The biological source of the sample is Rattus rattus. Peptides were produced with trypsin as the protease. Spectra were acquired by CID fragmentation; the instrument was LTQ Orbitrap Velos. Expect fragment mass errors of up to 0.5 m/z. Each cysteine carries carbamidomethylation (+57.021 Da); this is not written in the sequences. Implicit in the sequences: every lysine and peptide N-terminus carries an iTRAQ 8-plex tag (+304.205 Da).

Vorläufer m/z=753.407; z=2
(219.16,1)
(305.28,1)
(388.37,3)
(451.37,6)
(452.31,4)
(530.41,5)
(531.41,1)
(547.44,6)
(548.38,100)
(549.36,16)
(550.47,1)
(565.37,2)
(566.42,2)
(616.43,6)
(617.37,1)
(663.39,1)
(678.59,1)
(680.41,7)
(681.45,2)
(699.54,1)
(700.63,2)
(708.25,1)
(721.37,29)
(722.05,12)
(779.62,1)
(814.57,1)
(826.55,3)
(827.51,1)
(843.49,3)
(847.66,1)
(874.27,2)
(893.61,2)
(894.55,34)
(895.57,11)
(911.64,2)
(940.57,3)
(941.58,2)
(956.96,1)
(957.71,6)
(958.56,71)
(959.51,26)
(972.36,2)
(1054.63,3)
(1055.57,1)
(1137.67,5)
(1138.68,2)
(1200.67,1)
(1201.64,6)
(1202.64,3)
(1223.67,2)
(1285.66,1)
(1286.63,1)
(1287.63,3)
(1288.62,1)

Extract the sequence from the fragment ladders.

The precursor's neutral mass is 1504.799 Da, given m/z 753.407 and charge 2+.

y fragments, read from the C-terminus, starting with one water and one proton (19.018):
y1 451.37: +432.35 = K(+304.21)
y2 548.38: +97.01 = P
y4 826.55: +278.17 = a gap that may be D + Y, or F + M, or M + M(+15.99) (this step gives no order)
y6 1054.63: +228.08 = a gap that may be D + L/I, or E + V, or M + P, or N + N (this step gives no order)
From the last y ion to the whole peptide (MH+): 451.18 = tentatively F, or M(+15.99), after taking off the terminal +304.21

b ions read from the N-terminal end; the starting point is a proton (1.007):
b1 452.31: +451.30 = tentatively F, or M(+15.99), after taking off the terminal +304.21
b3 680.41: +228.10 = a gap that may be D + L/I, or E + V, or M + P, or N + N (this step gives no order)
b4 843.49: +163.08 = Y
b5 958.56: +115.07 = D
The whole peptide (MH+ - H2O) lies 529.24 above the last b ion, matching a gap that may be K(+304.21) + P (this step gives no order)

That gives (451.30 Da)(228.10 Da)YDPK; these steps do not settle the rest.

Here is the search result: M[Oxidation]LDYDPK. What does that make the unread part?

451.30: [iTRAQ8plex]-M[Oxidation], 451.241 by calculation
228.10: LD, 228.111 by calculation
The whole peptide comes to 1504.806 Da, against 1504.799 measured.

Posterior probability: 99%
What each peak is: 451.37 [y1]; 548.38 [y2]; 826.55 [y4]; 1054.63 [y6]; 452.31 [b1]; 680.41 [b3]; 843.49 [b4]; 958.56 [b5]; 530.41 [y2-H2O]; 547.44 [b2-H2O]; 940.57 [b5-H2O]; 549.36 [y2 M+1]; 681.45 [b3 M+1]; 827.51 [y4 M+1]; 959.51 [b5 M+1]